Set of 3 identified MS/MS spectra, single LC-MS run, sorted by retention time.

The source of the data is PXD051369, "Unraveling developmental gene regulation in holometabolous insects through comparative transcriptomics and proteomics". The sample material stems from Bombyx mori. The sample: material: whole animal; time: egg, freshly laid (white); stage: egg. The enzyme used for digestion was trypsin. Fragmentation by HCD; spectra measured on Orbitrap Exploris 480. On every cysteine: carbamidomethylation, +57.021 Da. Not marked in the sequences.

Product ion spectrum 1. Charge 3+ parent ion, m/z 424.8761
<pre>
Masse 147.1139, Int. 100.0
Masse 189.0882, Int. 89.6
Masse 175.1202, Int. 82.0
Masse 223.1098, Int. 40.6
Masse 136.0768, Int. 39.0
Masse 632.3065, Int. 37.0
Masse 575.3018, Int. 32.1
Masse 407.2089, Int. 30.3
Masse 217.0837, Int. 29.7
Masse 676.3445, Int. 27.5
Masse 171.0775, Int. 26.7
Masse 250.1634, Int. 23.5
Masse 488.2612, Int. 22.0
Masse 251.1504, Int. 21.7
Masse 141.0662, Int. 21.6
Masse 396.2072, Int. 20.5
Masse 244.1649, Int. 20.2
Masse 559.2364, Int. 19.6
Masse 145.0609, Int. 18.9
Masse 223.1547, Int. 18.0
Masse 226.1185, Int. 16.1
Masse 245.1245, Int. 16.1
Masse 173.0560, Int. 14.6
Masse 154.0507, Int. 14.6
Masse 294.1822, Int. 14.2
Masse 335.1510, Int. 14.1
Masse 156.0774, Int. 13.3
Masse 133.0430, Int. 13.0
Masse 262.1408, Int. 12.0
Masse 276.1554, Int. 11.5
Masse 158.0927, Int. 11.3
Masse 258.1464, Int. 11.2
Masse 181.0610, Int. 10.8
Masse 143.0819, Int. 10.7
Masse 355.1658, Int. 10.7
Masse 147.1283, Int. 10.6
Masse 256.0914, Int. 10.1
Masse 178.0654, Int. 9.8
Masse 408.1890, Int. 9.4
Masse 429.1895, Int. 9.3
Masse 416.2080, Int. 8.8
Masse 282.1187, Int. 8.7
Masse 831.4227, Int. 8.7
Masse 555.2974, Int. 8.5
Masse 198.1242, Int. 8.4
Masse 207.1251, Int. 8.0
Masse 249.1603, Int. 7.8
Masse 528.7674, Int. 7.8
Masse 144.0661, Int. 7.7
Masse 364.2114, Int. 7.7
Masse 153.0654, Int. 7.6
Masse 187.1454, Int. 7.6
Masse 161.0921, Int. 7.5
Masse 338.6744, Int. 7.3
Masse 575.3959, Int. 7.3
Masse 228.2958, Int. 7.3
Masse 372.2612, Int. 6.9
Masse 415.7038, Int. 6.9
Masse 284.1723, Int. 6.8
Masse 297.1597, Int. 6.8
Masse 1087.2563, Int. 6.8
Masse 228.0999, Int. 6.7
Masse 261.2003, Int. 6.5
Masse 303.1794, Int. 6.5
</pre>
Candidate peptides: {"SEPQENTDKPK": "strong, 95%"}
Assigned peaks:
<pre>
Masse 147.1139, Int. 100.0 [y(1)]
Masse 189.0882, Int. 89.6 [a(2)]
Masse 175.1202, Int. 82.0 [n/a]
Masse 223.1098, Int. 40.6 [n/a]
Masse 136.0768, Int. 39.0 [n/a]
Masse 632.3065, Int. 37.0 [n/a]
Masse 575.3018, Int. 32.1 [n/a]
Masse 407.2089, Int. 30.3 [y(7)-H2O 2+]
Masse 217.0837, Int. 29.7 [b(2)]
Masse 676.3445, Int. 27.5 [n/a]
Masse 171.0775, Int. 26.7 [n/a]
Masse 250.1634, Int. 23.5 [n/a]
Masse 488.2612, Int. 22.0 [n/a]
Masse 251.1504, Int. 21.7 [n/a]
Masse 141.0662, Int. 21.6 [n/a]
Masse 396.2072, Int. 20.5 [n/a]
Masse 244.1649, Int. 20.2 [y(2)]
Masse 559.2364, Int. 19.6 [n/a]
Masse 145.0609, Int. 18.9 [n/a]
Masse 223.1547, Int. 18.0 [n/a]
Masse 226.1185, Int. 16.1 [n/a]
Masse 245.1245, Int. 16.1 [n/a]
Masse 173.0560, Int. 14.6 [n/a]
Masse 154.0507, Int. 14.6 [n/a]
Masse 294.1822, Int. 14.2 [n/a]
Masse 335.1510, Int. 14.1 [n/a]
Masse 156.0774, Int. 13.3 [n/a]
Masse 133.0430, Int. 13.0 [n/a]
Masse 262.1408, Int. 12.0 [n/a]
Masse 276.1554, Int. 11.5 [n/a]
Masse 158.0927, Int. 11.3 [n/a]
Masse 258.1464, Int. 11.2 [n/a]
Masse 181.0610, Int. 10.8 [n/a]
Masse 143.0819, Int. 10.7 [n/a]
Masse 355.1658, Int. 10.7 [n/a]
Masse 147.1283, Int. 10.6 [n/a]
Masse 256.0914, Int. 10.1 [n/a]
Masse 178.0654, Int. 9.8 [n/a]
Masse 408.1890, Int. 9.4 [n/a]
Masse 429.1895, Int. 9.3 [n/a]
Masse 416.2080, Int. 8.8 [y(7) 2+]
Masse 282.1187, Int. 8.7 [n/a]
Masse 831.4227, Int. 8.7 [y(7)]
Masse 555.2974, Int. 8.5 [n/a]
Masse 198.1242, Int. 8.4 [n/a]
Masse 207.1251, Int. 8.0 [n/a]
Masse 249.1603, Int. 7.8 [n/a]
Masse 528.7674, Int. 7.8 [y(9) 2+]
Masse 144.0661, Int. 7.7 [n/a]
Masse 364.2114, Int. 7.7 [n/a]
Masse 153.0654, Int. 7.6 [n/a]
Masse 187.1454, Int. 7.6 [n/a]
Masse 161.0921, Int. 7.5 [n/a]
Masse 338.6744, Int. 7.3 [n/a]
Masse 575.3959, Int. 7.3 [n/a]
Masse 228.2958, Int. 7.3 [n/a]
Masse 372.2612, Int. 6.9 [y(3)]
Masse 415.7038, Int. 6.9 [n/a]
Masse 284.1723, Int. 6.8 [n/a]
Masse 297.1597, Int. 6.8 [n/a]
Masse 1087.2563, Int. 6.8 [n/a]
Masse 228.0999, Int. 6.7 [n/a]
Masse 261.2003, Int. 6.5 [n/a]
Masse 303.1794, Int. 6.5 [n/a]
</pre>

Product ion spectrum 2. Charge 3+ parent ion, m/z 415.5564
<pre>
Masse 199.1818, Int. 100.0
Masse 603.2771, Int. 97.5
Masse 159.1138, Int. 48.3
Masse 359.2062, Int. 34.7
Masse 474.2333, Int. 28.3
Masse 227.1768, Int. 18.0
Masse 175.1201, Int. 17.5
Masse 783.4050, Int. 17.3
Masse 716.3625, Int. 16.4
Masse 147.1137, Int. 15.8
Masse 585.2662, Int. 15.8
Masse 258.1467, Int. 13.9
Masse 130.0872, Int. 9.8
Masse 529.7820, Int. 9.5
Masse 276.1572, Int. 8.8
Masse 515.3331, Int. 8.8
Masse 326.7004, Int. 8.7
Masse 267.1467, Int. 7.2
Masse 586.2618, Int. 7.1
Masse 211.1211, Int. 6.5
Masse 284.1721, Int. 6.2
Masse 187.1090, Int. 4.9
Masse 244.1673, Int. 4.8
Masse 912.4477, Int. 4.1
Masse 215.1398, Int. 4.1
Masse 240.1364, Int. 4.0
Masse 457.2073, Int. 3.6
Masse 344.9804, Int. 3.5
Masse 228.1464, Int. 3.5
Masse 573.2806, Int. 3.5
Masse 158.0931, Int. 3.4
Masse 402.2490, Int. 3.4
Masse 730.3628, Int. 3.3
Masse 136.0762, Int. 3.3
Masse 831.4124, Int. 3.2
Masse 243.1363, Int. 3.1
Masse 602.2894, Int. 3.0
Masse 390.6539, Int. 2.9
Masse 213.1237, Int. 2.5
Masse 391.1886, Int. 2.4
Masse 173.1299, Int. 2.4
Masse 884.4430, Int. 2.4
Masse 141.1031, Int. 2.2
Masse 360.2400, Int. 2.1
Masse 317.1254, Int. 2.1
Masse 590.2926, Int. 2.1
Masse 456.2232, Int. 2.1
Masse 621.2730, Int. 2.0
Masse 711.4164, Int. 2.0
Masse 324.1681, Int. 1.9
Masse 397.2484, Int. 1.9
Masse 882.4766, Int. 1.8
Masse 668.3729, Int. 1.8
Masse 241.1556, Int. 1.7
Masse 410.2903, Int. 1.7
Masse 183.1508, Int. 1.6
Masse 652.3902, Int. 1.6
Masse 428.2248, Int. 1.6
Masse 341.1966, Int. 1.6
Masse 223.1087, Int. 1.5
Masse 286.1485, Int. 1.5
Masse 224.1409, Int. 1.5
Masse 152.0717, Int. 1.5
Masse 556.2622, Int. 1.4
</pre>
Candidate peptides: {"SVARPITEDEK": "very strong, 99%"}
Assigned peaks:
<pre>
Masse 199.1818, Int. 100.0 [n/a]
Masse 603.2771, Int. 97.5 [n/a]
Masse 159.1138, Int. 48.3 [a(2)]
Masse 359.2062, Int. 34.7 [n/a]
Masse 474.2333, Int. 28.3 [n/a]
Masse 227.1768, Int. 18.0 [n/a]
Masse 175.1201, Int. 17.5 [n/a]
Masse 783.4050, Int. 17.3 [n/a]
Masse 716.3625, Int. 16.4 [n/a]
Masse 147.1137, Int. 15.8 [y(1)]
Masse 585.2662, Int. 15.8 [n/a]
Masse 258.1467, Int. 13.9 [b(3)]
Masse 130.0872, Int. 9.8 [y(1)-NH3]
Masse 529.7820, Int. 9.5 [y(9) 2+]
Masse 276.1572, Int. 8.8 [y(2)]
Masse 515.3331, Int. 8.8 [n/a]
Masse 326.7004, Int. 8.7 [n/a]
Masse 267.1467, Int. 7.2 [n/a]
Masse 586.2618, Int. 7.1 [n/a]
Masse 211.1211, Int. 6.5 [n/a]
Masse 284.1721, Int. 6.2 [n/a]
Masse 187.1090, Int. 4.9 [b(2)]
Masse 244.1673, Int. 4.8 [n/a]
Masse 912.4477, Int. 4.1 [n/a]
Masse 215.1398, Int. 4.1 [n/a]
Masse 240.1364, Int. 4.0 [b(3)-H2O]
Masse 457.2073, Int. 3.6 [n/a]
Masse 344.9804, Int. 3.5 [n/a]
Masse 228.1464, Int. 3.5 [n/a]
Masse 573.2806, Int. 3.5 [n/a]
Masse 158.0931, Int. 3.4 [n/a]
Masse 402.2490, Int. 3.4 [n/a]
Masse 730.3628, Int. 3.3 [n/a]
Masse 136.0762, Int. 3.3 [n/a]
Masse 831.4124, Int. 3.2 [y(7)]
Masse 243.1363, Int. 3.1 [n/a]
Masse 602.2894, Int. 3.0 [n/a]
Masse 390.6539, Int. 2.9 [n/a]
Masse 213.1237, Int. 2.5 [n/a]
Masse 391.1886, Int. 2.4 [y(3)]
Masse 173.1299, Int. 2.4 [n/a]
Masse 884.4430, Int. 2.4 [n/a]
Masse 141.1031, Int. 2.2 [n/a]
Masse 360.2400, Int. 2.1 [n/a]
Masse 317.1254, Int. 2.1 [n/a]
Masse 590.2926, Int. 2.1 [n/a]
Masse 456.2232, Int. 2.1 [n/a]
Masse 621.2730, Int. 2.0 [y(5)]
Masse 711.4164, Int. 2.0 [n/a]
Masse 324.1681, Int. 1.9 [n/a]
Masse 397.2484, Int. 1.9 [n/a]
Masse 882.4766, Int. 1.8 [n/a]
Masse 668.3729, Int. 1.8 [n/a]
Masse 241.1556, Int. 1.7 [n/a]
Masse 410.2903, Int. 1.7 [n/a]
Masse 183.1508, Int. 1.6 [n/a]
Masse 652.3902, Int. 1.6 [n/a]
Masse 428.2248, Int. 1.6 [n/a]
Masse 341.1966, Int. 1.6 [n/a]
Masse 223.1087, Int. 1.5 [n/a]
Masse 286.1485, Int. 1.5 [n/a]
Masse 224.1409, Int. 1.5 [n/a]
Masse 152.0717, Int. 1.5 [n/a]
Masse 556.2622, Int. 1.4 [internal-PITED]
</pre>

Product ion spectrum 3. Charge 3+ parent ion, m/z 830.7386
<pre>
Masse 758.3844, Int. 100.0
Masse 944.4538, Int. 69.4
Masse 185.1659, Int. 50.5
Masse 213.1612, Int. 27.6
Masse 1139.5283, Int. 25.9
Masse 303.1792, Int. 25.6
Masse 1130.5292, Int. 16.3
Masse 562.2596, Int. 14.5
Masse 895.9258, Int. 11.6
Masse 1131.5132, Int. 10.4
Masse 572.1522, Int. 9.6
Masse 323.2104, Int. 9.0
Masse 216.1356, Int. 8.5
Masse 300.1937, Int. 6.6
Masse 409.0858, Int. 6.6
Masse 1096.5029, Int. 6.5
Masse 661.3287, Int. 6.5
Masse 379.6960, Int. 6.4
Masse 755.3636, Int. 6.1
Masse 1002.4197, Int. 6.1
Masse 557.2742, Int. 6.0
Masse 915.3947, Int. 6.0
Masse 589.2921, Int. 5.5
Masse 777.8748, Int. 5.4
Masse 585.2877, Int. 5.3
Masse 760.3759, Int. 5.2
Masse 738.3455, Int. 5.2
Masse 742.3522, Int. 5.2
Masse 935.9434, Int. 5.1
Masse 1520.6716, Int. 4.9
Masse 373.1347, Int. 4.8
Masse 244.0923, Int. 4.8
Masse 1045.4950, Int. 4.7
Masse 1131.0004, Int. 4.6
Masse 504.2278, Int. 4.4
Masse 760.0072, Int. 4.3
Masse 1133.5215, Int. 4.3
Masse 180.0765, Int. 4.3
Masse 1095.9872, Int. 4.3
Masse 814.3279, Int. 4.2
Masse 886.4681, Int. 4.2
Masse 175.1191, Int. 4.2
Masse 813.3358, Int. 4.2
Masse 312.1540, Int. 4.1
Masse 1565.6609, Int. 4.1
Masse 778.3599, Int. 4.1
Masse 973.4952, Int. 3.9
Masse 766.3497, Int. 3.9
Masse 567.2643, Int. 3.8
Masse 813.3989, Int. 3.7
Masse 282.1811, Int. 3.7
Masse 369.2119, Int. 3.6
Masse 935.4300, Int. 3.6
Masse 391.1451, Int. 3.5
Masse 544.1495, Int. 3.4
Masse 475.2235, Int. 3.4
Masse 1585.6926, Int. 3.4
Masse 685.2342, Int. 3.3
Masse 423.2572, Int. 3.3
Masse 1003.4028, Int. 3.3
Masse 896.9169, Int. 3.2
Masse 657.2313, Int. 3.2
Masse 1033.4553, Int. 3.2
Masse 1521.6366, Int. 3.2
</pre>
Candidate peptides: {"LVSSSEPPKSESECSKPVSGDAGR": "very strong, 99%"}
Assigned peaks:
<pre>
Masse 758.3844, Int. 100.0 [y(8)]
Masse 944.4538, Int. 69.4 [y(18) 2+]
Masse 185.1659, Int. 50.5 [a(2)]
Masse 213.1612, Int. 27.6 [b(2)]
Masse 1139.5283, Int. 25.9 [y(22) 2+]
Masse 303.1792, Int. 25.6 [y(3)]
Masse 1130.5292, Int. 16.3 [y(22)-H2O 2+]
Masse 562.2596, Int. 14.5 [y(6)]
Masse 895.9258, Int. 11.6 [y(17) 2+]
Masse 1131.5132, Int. 10.4 [n/a]
Masse 572.1522, Int. 9.6 [n/a]
Masse 323.2104, Int. 9.0 [internal-PPK]
Masse 216.1356, Int. 8.5 [internal-KS]
Masse 300.1937, Int. 6.6 [b(3)]
Masse 409.0858, Int. 6.6 [n/a]
Masse 1096.5029, Int. 6.5 [n/a]
Masse 661.3287, Int. 6.5 [y(7)]
Masse 379.6960, Int. 6.4 [y(8) 2+]
Masse 755.3636, Int. 6.1 [n/a]
Masse 1002.4197, Int. 6.1 [n/a]
Masse 557.2742, Int. 6.0 [n/a]
Masse 915.3947, Int. 6.0 [n/a]
Masse 589.2921, Int. 5.5 [n/a]
Masse 777.8748, Int. 5.4 [n/a]
Masse 585.2877, Int. 5.3 [b(6)-H2O]
Masse 760.3759, Int. 5.2 [n/a]
Masse 738.3455, Int. 5.2 [n/a]
Masse 742.3522, Int. 5.2 [n/a]
Masse 935.9434, Int. 5.1 [y(18)-NH3 2+]
Masse 1520.6716, Int. 4.9 [n/a]
Masse 373.1347, Int. 4.8 [n/a]
Masse 244.0923, Int. 4.8 [internal-GDA]
Masse 1045.4950, Int. 4.7 [n/a]
Masse 1131.0004, Int. 4.6 [y(22)-NH3 2+]
Masse 504.2278, Int. 4.4 [n/a]
Masse 760.0072, Int. 4.3 [n/a]
Masse 1133.5215, Int. 4.3 [y(11)]
Masse 180.0765, Int. 4.3 [n/a]
Masse 1095.9872, Int. 4.3 [y(21) 2+]
Masse 814.3279, Int. 4.2 [n/a]
Masse 886.4681, Int. 4.2 [y(9)]
Masse 175.1191, Int. 4.2 [y(1)]
Masse 813.3358, Int. 4.2 [n/a]
Masse 312.1540, Int. 4.1 [n/a]
Masse 1565.6609, Int. 4.1 [y(15)]
Masse 778.3599, Int. 4.1 [n/a]
Masse 973.4952, Int. 3.9 [y(10)]
Masse 766.3497, Int. 3.9 [n/a]
Masse 567.2643, Int. 3.8 [y(11) 2+]
Masse 813.3989, Int. 3.7 [n/a]
Masse 282.1811, Int. 3.7 [b(3)-H2O]
Masse 369.2119, Int. 3.6 [b(4)-H2O]
Masse 935.4300, Int. 3.6 [y(18)-H2O 2+]
Masse 391.1451, Int. 3.5 [internal-SSSE]
Masse 544.1495, Int. 3.4 [n/a]
Masse 475.2235, Int. 3.4 [y(5)]
Masse 1585.6926, Int. 3.4 [n/a]
Masse 685.2342, Int. 3.3 [n/a]
Masse 423.2572, Int. 3.3 [n/a]
Masse 1003.4028, Int. 3.3 [n/a]
Masse 896.9169, Int. 3.2 [n/a]
Masse 657.2313, Int. 3.2 [n/a]
Masse 1033.4553, Int. 3.2 [n/a]
Masse 1521.6366, Int. 3.2 [n/a]
</pre>